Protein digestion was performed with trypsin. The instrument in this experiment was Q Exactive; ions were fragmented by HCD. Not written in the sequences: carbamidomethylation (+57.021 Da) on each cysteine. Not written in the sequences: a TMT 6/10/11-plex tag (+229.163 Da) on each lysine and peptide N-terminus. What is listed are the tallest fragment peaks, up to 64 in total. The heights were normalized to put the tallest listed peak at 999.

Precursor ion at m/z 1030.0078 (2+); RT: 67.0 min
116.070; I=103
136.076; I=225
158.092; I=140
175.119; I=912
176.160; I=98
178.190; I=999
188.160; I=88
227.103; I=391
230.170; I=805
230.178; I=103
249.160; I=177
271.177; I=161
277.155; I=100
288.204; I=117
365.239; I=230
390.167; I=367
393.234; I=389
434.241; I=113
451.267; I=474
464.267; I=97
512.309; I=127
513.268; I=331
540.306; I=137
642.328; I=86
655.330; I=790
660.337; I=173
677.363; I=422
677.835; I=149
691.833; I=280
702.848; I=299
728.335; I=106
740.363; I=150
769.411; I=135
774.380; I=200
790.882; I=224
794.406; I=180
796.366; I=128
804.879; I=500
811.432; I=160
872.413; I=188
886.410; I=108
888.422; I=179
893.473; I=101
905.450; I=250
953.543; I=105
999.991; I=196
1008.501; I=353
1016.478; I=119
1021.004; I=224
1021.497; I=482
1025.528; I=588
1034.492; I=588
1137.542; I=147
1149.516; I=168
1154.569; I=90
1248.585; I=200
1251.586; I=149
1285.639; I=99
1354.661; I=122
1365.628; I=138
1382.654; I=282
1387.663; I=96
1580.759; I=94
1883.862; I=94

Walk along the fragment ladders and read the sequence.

The 2+ precursor at m/z 1030.0078 corresponds to a neutral mass of 2058.001 Da.

y series, read from the C-terminus, starting from water plus a proton (19.018):
y1 175.119: +156.101 = R
y2 288.204: +113.085 = L/I
y3 451.267: +163.063 = Y
y5 677.363: +226.096 = perhaps E + P (order unknown)
y7 905.450: +228.087 = perhaps M + P, or N + N (order unknown)
y8 1034.492: +129.042 = E
y9 1149.516: +115.024 = D
y10 1248.585: +99.069 = V
What remains between the final y ion and the whole peptide (MH+)? 810.42 = an unresolved gap

We read the b series from the N-terminus, starting from a proton (1.007):
b1 393.234: +392.227 = Y with the terminal +229.16
b2 540.306: +147.072 = F
b3 655.330: +115.024 = D
b4 811.432: +156.102 = R
b6 1025.528: +214.096 = perhaps D + V (order unknown)
b7 1154.569: +129.041 = E
b9 1382.654: +228.085 = perhaps M + P, or N + N (order unknown)

Combined: YFDRVDE<gap 228.085><gap 226.096>YLR. These steps give only the mass of each gap. Read L as L or I.

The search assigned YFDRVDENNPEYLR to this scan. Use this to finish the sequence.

228.085: NN, 228.086 by calculation
226.096: PE, 226.095 by calculation
Peptide mass: 2058.001 Da (calculated).

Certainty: 99%
Peak labels: 175.119 [y1+], 288.204 [y2+], 451.267 [y3+], 677.363 [y5+], 905.450 [y7+], 1034.492 [y8+], 1149.516 [y9+], 1248.585 [y10+], 702.848 [y11++], 393.234 [b1+], 540.306 [b2+], 655.330 [b3+], 811.432 [b4+], 1025.528 [b6+], 1154.569 [b7+], 1382.654 [b9+], 691.833 [b9++], 740.363 [b10++], 804.879 [b11++], 886.410 [b12++], 158.092 [y1-NH3+], 271.177 [y2-NH3+], 434.241 [y3-NH3+], 660.337 [y5-NH3+], 774.380 [y6-NH3+], 888.422 [y7-NH3+], 1016.478 [y8-H2O+], 1387.663 [y11-NH3+], 794.406 [b4-NH3+], 893.473 [b5-NH3+], 1008.501 [b6-NH3+], 1137.542 [b7-NH3+], 1251.586 [b8-NH3+], 1365.628 [b9-NH3+], 796.366 [b11-NH3++], 365.239 [a1+], 512.309 [a2+], 1354.661 [a9+], 1021.004 [prec-H2O++], 1021.497 [prec-NH3++], 227.103 [PE internal], 249.160 [YL-CO internal], 277.155 [YL internal], 390.167 [PEY internal], 136.076 [imm. Y], 230.170 [cleaved tag]